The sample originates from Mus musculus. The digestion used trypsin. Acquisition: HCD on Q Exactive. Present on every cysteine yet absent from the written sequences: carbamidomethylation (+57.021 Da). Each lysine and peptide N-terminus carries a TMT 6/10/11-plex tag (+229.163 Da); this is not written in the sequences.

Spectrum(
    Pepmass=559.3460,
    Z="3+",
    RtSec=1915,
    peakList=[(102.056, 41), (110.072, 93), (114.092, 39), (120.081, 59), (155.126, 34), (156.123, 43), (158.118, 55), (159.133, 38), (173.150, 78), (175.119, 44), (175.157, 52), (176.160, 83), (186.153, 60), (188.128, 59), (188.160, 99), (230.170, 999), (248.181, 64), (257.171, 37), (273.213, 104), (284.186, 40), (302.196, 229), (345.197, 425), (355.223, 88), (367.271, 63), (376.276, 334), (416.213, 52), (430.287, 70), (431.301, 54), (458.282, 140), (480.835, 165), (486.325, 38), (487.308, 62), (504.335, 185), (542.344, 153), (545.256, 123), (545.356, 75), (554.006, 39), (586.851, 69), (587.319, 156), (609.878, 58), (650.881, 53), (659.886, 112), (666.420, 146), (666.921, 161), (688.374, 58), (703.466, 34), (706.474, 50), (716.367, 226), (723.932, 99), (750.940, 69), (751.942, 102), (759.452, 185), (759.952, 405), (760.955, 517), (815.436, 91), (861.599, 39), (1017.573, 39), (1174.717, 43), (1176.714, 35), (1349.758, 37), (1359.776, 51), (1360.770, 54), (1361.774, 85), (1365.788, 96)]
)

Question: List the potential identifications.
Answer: DLEEVKQK (99%)

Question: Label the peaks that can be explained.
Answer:
mz,ion
102.056,E immonium
230.170,intact tag
345.197,b1
376.276,y1
430.287,a2
431.301,y3²⁺
458.282,b2
480.835,y4²⁺
486.325,y2-H2O
487.308,y2-NH3
504.335,y2
545.356,y5²⁺
586.851,b6²⁺
587.319,b3
609.878,y6²⁺
650.881,b7²⁺
666.420,y7²⁺
666.921,y7²⁺ isotope
688.374,a4
716.367,b4
815.436,b5
861.599,y3

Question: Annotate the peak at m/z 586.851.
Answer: m/z 586.851: b6²⁺, the first 6 residues (DLEEVK), charge 2+.

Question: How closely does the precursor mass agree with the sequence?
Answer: The mass error is +2.2 ppm, as the calculated m/z is 559.3448.

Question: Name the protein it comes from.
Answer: Apolipoprotein A-I (Apoa1, Q00623), residues 112 to 119 (other genes whose proteins hold it: 1).